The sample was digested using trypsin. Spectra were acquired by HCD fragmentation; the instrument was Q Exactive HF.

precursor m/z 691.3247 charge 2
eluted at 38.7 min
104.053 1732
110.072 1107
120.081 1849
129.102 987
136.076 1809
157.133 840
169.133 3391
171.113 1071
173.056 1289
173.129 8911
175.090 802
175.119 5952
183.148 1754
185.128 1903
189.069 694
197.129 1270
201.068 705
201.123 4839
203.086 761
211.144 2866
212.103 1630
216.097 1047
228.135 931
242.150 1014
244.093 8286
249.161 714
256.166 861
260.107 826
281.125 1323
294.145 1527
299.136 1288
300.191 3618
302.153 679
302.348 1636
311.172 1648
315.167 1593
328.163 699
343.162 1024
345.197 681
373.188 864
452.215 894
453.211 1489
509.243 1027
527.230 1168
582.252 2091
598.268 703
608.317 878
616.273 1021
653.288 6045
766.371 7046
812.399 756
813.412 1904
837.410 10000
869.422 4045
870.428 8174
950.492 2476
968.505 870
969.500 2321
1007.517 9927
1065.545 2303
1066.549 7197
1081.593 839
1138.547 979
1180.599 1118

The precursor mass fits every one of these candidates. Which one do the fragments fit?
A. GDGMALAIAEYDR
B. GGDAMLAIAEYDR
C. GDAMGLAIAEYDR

Chosen: C (GDAMGLAIAEYDR). Matching b and y ions: 9 for A, 8 for B and 12 for C.

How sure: 99%
Marked peaks:
  175.12 y1
  453.21 y3
  582.25 y4
  653.29 y5
  766.37 y6
  837.41 y7
  950.49 y8
  1007.52 y9
  1138.55 y10
  173.06 b2
  244.09 b3
  616.27 b7
  527.23 b6-H2O
  598.27 b7-H2O
  216.10 a3
  157.13 int LA-CO
  171.11 int GL
  175.09 int AM-CO
  185.13 int LA
  189.07 int MG
  203.09 int AM
  242.15 int GLA
  256.17 int AIA
  260.11 int AMG
  302.15 int MGL
  373.19 int AMGL
  104.05 imm M
  136.08 imm Y
Another precursor seems to contribute: SINPVGGFVNYGR [z=2] - b2 201.12, b3 315.17, y4 509.24, y5 608.32, y7 812.40, y8 869.42, y10 1065.55